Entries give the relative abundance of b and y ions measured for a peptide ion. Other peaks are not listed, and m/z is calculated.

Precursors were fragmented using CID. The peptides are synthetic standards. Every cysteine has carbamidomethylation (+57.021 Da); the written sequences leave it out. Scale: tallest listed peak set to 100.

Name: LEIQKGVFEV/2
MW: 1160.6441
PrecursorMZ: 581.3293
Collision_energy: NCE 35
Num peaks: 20
243.134 43 b2
247.129 10 y2
356.218 12 b3
394.197 27 y3
458.269 4 b8²⁺
460.266 34 y8²⁺
484.277 13 b4
493.266 1 y4
522.790 100 b9²⁺
524.787 5 y9²⁺
550.287 10 y5
612.372 8 b5
669.393 3 b6
678.382 20 y6
768.461 61 b7
806.441 21 y7
915.530 48 b8
919.525 58 y8
1044.572 15 b9
1048.567 3 y9

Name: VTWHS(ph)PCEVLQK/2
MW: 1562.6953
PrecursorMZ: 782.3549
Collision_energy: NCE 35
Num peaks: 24
275.171 6 y2
387.203 1 b3
388.255 39 y3
487.324 27 y4
520.728 2 y8²⁺
524.262 24 b4
539.197 13 b8²⁺
588.731 7 b9²⁺
589.257 79 y9²⁺
616.366 1 y5
645.273 6 b10²⁺
682.297 56 y10²⁺
691.260 17 b5
709.302 16 b11²⁺
732.821 48 y11²⁺
776.397 1 y6
873.450 100 y7
948.343 7 b7
1040.448 34 y8
1077.386 29 b8
1176.454 52 b9
1177.507 19 y9
1289.538 13 b10
1417.597 19 b11

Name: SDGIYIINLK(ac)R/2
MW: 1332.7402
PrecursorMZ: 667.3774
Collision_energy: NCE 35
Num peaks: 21
203.066 2 b2
260.088 9 b3
345.224 35 y2
373.172 21 b4
458.309 22 y3
481.295 3 y7²⁺
536.235 23 b5
537.837 5 y8²⁺
566.348 9 y9²⁺
572.352 70 y4
580.322 16 b10²⁺
623.861 3 y10²⁺
649.319 54 b6
685.436 85 y5
762.403 25 b7
798.520 65 y6
876.446 8 b8
961.583 100 y7
989.530 12 b9
1131.688 2 y9
1159.636 15 b10

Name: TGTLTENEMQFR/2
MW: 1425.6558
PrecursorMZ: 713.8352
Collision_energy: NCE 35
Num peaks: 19
260.124 9 b3
322.187 32 y2
373.208 6 b4
450.246 32 y3
474.256 9 b5
527.735 2 y8²⁺
581.286 45 y4
584.277 15 y9²⁺
603.298 11 b6
634.801 17 y10²⁺
663.311 4 y11²⁺
824.372 62 y6
846.384 9 b8
953.415 70 y7
977.424 6 b9
1054.462 100 y8
1105.483 17 b10
1167.546 17 y9
1252.551 9 b11